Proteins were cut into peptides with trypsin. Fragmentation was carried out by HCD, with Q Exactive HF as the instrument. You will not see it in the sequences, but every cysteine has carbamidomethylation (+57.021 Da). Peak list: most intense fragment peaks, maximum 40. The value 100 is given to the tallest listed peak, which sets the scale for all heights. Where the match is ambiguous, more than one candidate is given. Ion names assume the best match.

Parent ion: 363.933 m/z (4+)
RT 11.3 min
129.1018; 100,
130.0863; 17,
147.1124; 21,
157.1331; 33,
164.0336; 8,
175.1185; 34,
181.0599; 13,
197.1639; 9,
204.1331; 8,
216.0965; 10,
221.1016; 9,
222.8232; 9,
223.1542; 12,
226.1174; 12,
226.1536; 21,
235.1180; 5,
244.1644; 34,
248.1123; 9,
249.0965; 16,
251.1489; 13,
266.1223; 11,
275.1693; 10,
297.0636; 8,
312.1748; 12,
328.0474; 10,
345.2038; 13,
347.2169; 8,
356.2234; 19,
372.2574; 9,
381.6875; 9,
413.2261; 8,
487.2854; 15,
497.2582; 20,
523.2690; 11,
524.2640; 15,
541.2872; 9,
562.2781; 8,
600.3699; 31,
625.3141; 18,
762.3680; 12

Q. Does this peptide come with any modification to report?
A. Negative.

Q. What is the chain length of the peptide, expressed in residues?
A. It has 12 residues.

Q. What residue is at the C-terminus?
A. Arginine (R).

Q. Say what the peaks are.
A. y1 (175.12); y2 (312.17); y4 (497.26); y5 (625.31); y6 (762.37); y6(2+) (381.69); b2 (216.10); b10-H2O(2+) (562.28)

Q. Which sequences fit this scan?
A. SQPQHLHQGQHR (prob. 99%)

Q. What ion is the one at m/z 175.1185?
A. Peak m/z 175.1185 -> y1: the last residue (R), charge 1+.

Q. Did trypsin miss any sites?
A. None present.